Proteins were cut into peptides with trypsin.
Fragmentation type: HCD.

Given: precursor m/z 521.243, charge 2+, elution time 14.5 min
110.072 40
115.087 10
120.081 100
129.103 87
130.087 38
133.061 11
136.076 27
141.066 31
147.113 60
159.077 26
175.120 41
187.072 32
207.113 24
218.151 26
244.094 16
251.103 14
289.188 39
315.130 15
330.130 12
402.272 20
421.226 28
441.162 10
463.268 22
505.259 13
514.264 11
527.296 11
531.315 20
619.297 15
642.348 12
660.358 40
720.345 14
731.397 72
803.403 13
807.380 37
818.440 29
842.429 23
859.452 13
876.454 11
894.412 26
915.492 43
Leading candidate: FSSTNMQAR
Assignment confidence: 0.99
PTMs: none; Elemental formula: C42H68N14O15S; Bond coverage: 6 of 8; Measured neutral mass: 1040.471 Da; Residues whose order the peaks leave open: M6-A8
Fragment annotation: y1 = 175.120; y4 = 505.259; y5 = 619.297; y6 = 720.345; y7 = 807.380; y8 = 894.412; a2 = 207.113; immonium F = 120.081